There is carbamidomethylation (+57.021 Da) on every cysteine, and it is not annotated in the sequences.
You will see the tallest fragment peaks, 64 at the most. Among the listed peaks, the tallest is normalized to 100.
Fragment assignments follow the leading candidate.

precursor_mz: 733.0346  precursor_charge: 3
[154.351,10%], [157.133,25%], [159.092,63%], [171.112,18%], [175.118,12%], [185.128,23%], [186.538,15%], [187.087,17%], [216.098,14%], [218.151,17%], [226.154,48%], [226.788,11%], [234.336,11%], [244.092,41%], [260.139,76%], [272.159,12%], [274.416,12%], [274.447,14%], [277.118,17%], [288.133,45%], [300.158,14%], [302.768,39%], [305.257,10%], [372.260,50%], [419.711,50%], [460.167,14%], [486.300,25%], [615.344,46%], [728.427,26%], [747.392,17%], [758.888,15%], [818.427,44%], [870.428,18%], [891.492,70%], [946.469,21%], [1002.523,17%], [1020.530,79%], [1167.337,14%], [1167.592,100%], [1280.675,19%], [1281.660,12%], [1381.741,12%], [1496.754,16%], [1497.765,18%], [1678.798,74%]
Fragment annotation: 372.260 y(3), 486.300 y(4), 615.344 y(5), 728.427 y(6), 891.492 y(7), 1020.530 y(8), 1167.592 y(9), 1280.675 y(10), 1381.741 y(11), 1496.754 y(12), 870.428 y(14)^2, 171.112 b(2), 272.159 b(3), 1002.523 y(8)-18, 216.098 internal-NE-28, 226.154 internal-PK, 244.092 internal-NE, 260.139 internal-TW-28, 277.118 internal-FE, 288.133 internal-TW, 460.167 internal-NEDT, 159.092 immonium W, 1497.765 y(12) iso1
Candidates:
1. GITWNEDTLFEYLENPKK (confidence 0.99)
Modifications: none
Chemical formula: C101H149N23O32
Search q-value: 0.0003
Source protein: Cytochrome c-2 (Cyt-c-p, P84029)
Location: 61-78
Species: Drosophila melanogaster
Observed mass: 2196.082 Da

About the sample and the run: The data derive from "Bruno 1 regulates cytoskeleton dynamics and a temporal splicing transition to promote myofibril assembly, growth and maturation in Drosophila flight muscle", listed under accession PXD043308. The sample analysed here came from Drosophila melanogaster. Experimental condition: material: flight muscle. Digested with trypsin. Acquisition details: instrument Q Exactive HF, fragmentation HCD.